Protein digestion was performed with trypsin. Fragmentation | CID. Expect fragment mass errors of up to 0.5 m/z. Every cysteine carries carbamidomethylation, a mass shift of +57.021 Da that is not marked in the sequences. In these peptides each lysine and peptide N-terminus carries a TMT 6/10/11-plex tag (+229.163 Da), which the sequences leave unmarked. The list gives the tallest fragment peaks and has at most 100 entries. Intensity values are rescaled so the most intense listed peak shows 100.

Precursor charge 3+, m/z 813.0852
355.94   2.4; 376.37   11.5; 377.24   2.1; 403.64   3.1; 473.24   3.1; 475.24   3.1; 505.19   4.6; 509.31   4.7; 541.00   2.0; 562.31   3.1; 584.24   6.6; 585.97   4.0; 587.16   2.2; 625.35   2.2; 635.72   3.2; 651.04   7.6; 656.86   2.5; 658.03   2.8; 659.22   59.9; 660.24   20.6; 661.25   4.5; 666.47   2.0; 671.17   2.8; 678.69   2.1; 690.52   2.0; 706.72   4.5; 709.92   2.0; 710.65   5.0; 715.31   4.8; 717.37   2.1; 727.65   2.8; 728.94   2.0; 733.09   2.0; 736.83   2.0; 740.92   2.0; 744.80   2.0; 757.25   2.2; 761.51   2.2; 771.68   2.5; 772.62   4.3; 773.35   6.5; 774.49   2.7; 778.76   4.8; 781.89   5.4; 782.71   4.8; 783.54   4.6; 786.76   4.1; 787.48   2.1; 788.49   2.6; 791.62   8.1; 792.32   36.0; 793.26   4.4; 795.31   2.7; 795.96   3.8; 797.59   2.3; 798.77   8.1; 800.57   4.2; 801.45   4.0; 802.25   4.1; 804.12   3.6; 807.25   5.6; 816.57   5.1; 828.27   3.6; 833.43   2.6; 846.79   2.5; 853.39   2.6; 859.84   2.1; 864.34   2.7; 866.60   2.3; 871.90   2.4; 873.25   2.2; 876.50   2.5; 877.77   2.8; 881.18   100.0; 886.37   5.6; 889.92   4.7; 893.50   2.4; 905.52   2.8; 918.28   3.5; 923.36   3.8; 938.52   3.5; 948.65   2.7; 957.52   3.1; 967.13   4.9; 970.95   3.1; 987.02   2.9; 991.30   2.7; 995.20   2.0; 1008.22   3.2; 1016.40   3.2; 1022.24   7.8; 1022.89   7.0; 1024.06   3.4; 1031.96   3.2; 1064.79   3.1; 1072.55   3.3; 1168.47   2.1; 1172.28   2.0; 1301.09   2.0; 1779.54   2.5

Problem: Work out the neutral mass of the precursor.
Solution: 2436.234 Da; that is (m/z − 1.00728) times 3.

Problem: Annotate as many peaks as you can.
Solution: y1 = 376.37; y1 iso1 = 377.24; y2 = 475.24; y3 = 562.31; y4 = 659.22; y4 iso1 = 660.24; y11^2 = 740.92; b5 = 773.35; b5 iso1 = 774.49; b14-H2O^2 = 881.18; b6 = 886.37; y6 = 893.50; b7 = 957.52; b8 = 1072.55

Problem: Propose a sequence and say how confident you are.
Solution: EVDEALADDLEDSFPSVK [99%]

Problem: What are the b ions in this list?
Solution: b5, b6, b7 and b8.

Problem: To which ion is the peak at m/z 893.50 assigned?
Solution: mz=893.50; ion=y6; description=the last 6 residues (SFPSVK), charge 1+